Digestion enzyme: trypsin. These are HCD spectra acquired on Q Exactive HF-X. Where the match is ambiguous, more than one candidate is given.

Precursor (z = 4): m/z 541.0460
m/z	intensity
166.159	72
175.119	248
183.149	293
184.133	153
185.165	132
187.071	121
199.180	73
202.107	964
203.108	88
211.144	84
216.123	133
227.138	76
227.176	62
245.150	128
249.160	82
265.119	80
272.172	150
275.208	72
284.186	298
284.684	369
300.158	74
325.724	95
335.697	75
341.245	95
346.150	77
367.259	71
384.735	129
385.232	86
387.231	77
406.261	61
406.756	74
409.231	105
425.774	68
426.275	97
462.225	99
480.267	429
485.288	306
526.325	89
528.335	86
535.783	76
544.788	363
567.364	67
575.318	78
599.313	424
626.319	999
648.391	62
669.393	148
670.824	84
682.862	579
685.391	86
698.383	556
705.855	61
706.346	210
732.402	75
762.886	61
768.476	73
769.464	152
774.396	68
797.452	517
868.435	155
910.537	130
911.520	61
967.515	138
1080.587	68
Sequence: VLRDN(deam)VVIYEGELESLRR (good)
Chemical formula: C94H157N27O31
Precursor mass error: +0.5 ppm
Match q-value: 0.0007
Measured neutral mass: 2160.155 Da
Fragment annotation: 626.319 [y10^2] | 682.862 [y11^2] | 698.383 [b6] | 797.452 [b7] | 480.267 [y8^2] | 599.313 [b5] | 544.788 [y9^2] | 175.119 [y1] | 185.165 [a2] | 910.537 [b8] | 187.071 [internal EG] | 387.231 [y6^2] | 535.783 [y9-H2O^2] | 732.402 [y12^2] | 300.158 [b5^2]